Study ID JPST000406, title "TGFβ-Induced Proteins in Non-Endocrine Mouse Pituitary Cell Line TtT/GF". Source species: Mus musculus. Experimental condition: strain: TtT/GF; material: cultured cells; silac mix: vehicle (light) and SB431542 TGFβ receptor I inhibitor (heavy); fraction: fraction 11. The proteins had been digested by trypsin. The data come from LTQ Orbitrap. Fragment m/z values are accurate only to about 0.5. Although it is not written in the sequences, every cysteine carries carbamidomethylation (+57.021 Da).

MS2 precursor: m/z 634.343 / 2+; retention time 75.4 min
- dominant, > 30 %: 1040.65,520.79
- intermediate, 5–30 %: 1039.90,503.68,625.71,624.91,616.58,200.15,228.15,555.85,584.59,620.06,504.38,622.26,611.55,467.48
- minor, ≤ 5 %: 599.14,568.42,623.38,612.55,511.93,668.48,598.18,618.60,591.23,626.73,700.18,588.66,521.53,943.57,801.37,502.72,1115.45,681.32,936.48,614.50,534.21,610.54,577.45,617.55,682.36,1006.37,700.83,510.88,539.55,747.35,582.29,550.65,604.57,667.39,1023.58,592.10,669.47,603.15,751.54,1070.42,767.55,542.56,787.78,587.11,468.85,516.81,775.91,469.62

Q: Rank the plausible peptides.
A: {"NLPFDLTWQK(+6.02)": "high"}

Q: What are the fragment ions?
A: 200.15 [a2] | 228.15 [b2] | 467.48 [y3] | 520.79 [y8²⁺] | 568.42 [y4] | 577.45 [y9²⁺] | 625.71 [parent-H2O²⁺] | 801.37 [b7] | 943.57 [y7] | 1040.65 [y8] | 1115.45 [b9]